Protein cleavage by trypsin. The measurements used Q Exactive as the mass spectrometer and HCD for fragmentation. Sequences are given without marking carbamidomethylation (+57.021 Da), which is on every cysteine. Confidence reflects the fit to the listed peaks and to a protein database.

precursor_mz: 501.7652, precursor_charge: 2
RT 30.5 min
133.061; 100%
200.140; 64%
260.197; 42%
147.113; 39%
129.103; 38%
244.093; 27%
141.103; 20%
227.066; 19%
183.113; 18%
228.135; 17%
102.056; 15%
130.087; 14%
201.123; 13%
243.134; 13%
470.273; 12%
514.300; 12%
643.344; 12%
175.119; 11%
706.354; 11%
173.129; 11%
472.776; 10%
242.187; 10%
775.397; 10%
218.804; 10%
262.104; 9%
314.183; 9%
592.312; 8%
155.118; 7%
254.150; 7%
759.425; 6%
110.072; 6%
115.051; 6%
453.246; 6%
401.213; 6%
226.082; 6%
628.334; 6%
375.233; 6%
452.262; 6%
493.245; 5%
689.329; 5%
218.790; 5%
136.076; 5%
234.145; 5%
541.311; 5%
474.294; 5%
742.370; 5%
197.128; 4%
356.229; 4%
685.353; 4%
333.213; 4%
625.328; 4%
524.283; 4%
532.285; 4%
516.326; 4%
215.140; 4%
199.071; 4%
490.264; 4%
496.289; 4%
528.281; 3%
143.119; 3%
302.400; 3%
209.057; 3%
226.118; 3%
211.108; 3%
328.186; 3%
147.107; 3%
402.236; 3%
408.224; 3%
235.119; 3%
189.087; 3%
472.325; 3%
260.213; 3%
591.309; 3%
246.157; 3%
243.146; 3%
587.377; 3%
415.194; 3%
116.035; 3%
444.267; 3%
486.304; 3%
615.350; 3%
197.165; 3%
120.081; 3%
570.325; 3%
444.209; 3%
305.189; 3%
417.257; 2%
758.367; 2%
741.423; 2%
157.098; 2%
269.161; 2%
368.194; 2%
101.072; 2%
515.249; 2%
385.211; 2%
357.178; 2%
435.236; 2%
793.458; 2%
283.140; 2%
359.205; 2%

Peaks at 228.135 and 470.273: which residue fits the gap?
A difference of 242.138 is observed; it matches lysine (K) with a diglycine remnant of ubiquitin, residue mass 242.138.

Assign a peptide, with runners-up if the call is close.
NLK[GG]ASLEN [firm, 99%]

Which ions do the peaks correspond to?
  133.061 y1
  262.104 y2
  775.397 y6
  228.135 b2
  470.273 b3
  541.311 b4
  741.423 b6
  115.051 y1-H2O
  116.035 y1-NH3
  244.093 y2-H2O
  357.178 y3-H2O
  444.209 y4-H2O
  515.249 y5-H2O
  758.367 y6-NH3
  211.108 b2-NH3
  452.262 b3-H2O
  453.246 b3-NH3
  524.283 b4-NH3
  200.140 a2
  401.213 int(K[GG]AS)
  514.300 int(LK[GG]AS)
  102.056 imm. E

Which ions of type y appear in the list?
y1, y2 and y6.

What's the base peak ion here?
m/z 133.061 is labelled y1, which refers to the last residue (N), charge 1+.

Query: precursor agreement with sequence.
Calculation gives m/z 501.7644, hence an error of +1.7 ppm.